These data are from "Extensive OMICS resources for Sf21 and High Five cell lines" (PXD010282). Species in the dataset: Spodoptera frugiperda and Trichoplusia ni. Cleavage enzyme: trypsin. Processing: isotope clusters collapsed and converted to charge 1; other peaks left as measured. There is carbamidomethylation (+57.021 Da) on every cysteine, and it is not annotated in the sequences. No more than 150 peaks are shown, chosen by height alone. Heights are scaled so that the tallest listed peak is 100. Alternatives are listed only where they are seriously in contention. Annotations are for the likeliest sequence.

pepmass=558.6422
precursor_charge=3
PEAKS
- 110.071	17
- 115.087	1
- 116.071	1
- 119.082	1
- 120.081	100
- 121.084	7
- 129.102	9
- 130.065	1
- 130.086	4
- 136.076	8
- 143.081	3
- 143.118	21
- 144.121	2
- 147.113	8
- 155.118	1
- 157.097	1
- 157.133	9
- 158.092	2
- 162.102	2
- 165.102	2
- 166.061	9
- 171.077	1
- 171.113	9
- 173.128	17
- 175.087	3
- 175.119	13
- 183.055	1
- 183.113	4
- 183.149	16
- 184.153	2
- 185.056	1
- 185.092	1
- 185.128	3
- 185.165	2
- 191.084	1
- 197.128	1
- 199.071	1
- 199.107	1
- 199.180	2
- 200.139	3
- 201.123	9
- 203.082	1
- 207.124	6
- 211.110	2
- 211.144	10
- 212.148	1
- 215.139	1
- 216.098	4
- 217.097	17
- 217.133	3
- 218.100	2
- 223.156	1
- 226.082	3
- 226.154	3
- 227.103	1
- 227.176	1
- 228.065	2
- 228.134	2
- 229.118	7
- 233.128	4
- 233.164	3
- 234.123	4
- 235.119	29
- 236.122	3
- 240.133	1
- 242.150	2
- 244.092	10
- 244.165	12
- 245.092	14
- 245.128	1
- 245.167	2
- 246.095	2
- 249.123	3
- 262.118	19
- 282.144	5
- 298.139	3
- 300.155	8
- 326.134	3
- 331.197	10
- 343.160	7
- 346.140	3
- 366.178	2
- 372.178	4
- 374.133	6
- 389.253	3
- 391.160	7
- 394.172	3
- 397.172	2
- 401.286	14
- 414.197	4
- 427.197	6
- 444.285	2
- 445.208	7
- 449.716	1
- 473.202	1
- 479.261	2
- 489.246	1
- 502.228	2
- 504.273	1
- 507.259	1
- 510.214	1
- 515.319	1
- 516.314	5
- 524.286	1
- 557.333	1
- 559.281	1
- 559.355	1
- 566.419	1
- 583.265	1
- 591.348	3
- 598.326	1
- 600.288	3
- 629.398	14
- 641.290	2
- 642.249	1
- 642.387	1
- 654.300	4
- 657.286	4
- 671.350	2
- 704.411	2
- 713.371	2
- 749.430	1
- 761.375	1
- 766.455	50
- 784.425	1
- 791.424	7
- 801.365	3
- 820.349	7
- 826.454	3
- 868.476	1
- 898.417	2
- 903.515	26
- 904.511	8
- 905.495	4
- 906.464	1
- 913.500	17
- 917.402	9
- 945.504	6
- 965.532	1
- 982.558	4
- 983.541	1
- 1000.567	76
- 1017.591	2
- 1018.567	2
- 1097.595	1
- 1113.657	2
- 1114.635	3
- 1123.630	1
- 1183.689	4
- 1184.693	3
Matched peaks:
175.119 y1
401.286 y3
516.314 y4
629.398 y5
766.455 y6
903.515 y7
1000.567 y8
1113.657 y9
642.387 y11²⁺
262.118 b2
391.160 b3
158.092 y1-NH3
749.430 y6-NH3
982.558 y8-H2O
983.541 y8-NH3
245.092 b2-NH3
374.133 b3-NH3
473.202 b4-NH3
234.123 a2
143.118 VA-CO internal
157.133 AI-CO internal
171.113 VA internal
183.149 IP-CO internal
185.128 AI internal
199.180 LL-CO internal
201.123 EV-CO internal
207.124 PH-CO internal
211.144 IP internal
216.098 NE-CO internal
226.082 NE-H2O internal
227.176 LL internal
229.118 EV internal
235.119 PH internal
244.092 NE internal
282.144 EVA-H2O internal
300.155 EVA internal
343.160 NEV internal
366.178 HLD internal
372.178 PHH internal
414.197 NEVA internal
479.261 HLDL internal
600.288 PHHLD internal
713.371 PHHLDL internal
110.071 imm(H)
120.081 imm(F)
121.084 imm(F) 13C
144.121 VA-CO internal 13C
184.153 IP-CO internal 13C
212.148 IP internal 13C
236.122 PH internal 13C
246.095 b2-NH3 13C
904.511 y7 13C
Top hit: FNEVAIPHHLDLLR (near certain)
PTMs: none
Bond coverage: 10 of 13
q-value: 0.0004
Measured neutral mass: 1672.905 Da